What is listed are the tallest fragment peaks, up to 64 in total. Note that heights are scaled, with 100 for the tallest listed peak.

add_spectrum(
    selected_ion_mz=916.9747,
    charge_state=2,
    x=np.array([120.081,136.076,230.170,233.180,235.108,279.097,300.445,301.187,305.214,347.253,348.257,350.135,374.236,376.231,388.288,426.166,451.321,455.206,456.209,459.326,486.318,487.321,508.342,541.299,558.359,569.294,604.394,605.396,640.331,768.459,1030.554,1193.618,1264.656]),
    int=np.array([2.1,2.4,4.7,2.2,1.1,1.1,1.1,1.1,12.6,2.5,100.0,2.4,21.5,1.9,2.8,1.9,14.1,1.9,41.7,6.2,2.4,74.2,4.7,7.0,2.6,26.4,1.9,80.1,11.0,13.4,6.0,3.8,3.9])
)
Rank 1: (tmtpro)-C(triox)LAYDFYPGK(tmtpro)
Certainty: 90%
Modifications: a TMTpro tag on the N-terminus, trioxidation on C1 and a TMTpro tag on K10
Error: +2.0 ppm
Backbone bonds with an ion: 8 of 9
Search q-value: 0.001
Neutral mass: 1831.935 Da
Matched peaks: 120.081: imm. F, 136.076: imm. Y, 235.108: internal-AY, 279.097: internal-YD, 305.214: intact tag, 350.135: internal-AYD, 426.166: internal-YDF, 451.321: y1, 456.209: b1, 508.342: y2, 541.299: a2, 569.294: b2, 605.396: y3, 640.331: b3, 768.459: y4, 1030.554: y6, 1193.618: y7, 1264.656: y8

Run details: The sample analysed here came from Homo sapiens. Peptides were produced with trypsin as the protease. Source instrument: Q Exactive HF-X. Charge deconvolution was applied to those fragments whose charge was readable.